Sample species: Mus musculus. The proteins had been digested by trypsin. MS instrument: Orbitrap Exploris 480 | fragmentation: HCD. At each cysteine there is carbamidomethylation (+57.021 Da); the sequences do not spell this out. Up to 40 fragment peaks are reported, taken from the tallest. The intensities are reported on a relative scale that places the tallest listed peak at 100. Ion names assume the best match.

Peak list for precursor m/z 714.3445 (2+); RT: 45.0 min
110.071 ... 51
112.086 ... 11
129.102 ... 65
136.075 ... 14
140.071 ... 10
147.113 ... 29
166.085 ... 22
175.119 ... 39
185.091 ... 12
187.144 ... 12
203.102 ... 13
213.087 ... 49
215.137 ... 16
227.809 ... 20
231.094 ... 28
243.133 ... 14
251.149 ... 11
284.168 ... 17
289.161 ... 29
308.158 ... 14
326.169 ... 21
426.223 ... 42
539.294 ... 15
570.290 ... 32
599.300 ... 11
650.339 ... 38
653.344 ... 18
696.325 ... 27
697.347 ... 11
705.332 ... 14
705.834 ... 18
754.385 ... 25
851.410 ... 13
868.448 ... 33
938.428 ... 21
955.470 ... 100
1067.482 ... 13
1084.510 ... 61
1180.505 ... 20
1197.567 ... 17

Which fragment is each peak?
mz,ion
175.119,y1
289.161,y2
426.223,y3
539.294,y4
653.344,y5
754.385,y6
868.448,y7
955.470,y8
1084.510,y9
599.300,y10²⁺
231.094,b2
851.410,y7-NH3
938.428,y8-NH3
1067.482,y9-NH3
213.087,b2-H2O
326.169,b3-H2O
203.102,a2
705.332,p-H2O²⁺
705.834,p-NH3²⁺
187.144,int(TL-CO)
215.137,int(TL)
243.133,int(LE)
251.149,int(LH)
110.071,Imm-H
112.086,Imm-R-NH3

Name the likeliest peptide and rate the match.
ETLESNTNLHNR [very strong]